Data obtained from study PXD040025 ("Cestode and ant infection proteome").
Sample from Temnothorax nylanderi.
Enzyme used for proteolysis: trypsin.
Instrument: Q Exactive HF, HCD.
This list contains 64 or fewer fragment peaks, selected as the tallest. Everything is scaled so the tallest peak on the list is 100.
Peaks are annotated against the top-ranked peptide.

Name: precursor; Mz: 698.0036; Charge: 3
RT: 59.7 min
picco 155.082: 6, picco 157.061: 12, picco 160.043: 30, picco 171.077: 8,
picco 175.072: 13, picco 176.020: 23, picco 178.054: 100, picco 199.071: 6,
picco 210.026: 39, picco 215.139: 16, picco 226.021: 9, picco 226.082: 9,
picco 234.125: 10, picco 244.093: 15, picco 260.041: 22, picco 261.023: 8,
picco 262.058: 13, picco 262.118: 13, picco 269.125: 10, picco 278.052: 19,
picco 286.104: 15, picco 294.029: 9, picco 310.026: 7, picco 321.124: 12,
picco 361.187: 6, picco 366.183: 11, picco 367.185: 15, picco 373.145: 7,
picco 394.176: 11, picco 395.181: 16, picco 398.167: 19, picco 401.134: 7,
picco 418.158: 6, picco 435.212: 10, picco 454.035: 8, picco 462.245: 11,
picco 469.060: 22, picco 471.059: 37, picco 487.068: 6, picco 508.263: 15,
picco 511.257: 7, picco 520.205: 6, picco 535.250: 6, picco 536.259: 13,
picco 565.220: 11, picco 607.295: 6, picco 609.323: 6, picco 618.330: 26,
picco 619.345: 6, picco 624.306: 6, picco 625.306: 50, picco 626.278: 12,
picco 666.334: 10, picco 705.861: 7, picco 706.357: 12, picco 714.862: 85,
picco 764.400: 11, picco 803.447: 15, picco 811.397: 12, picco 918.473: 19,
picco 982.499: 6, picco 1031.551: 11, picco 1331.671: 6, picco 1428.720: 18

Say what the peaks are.
  618.330 y5
  803.447 y6 +K[Carbamidomethyl]
  918.473 y7 +D
  1031.551 y8 +I
  1331.671 y11 +GNE
  666.334 y11 2+
  1428.720 y12 +P
  714.862 y12 2+
  764.400 y13 2+ +V
  175.072 b2 +SS
  418.158 b4 +EN
  705.861 y12-H2O 2+
  706.357 y12-NH3 2+
  157.061 b2-H2O
  286.104 b3-H2O
  401.134 b4-NH3
  269.125 int PGN
  361.187 int NFV
  398.167 int PGNE
  626.278 int PGNEID

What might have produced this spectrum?
SSENFVPGNEIDK[Carbamidomethyl]PC[Carbamidomethyl]TIK, probability 85%

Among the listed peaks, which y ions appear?
y5, y6, y7, y8, y11, y12 and y13.

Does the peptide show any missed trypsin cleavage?
It has none.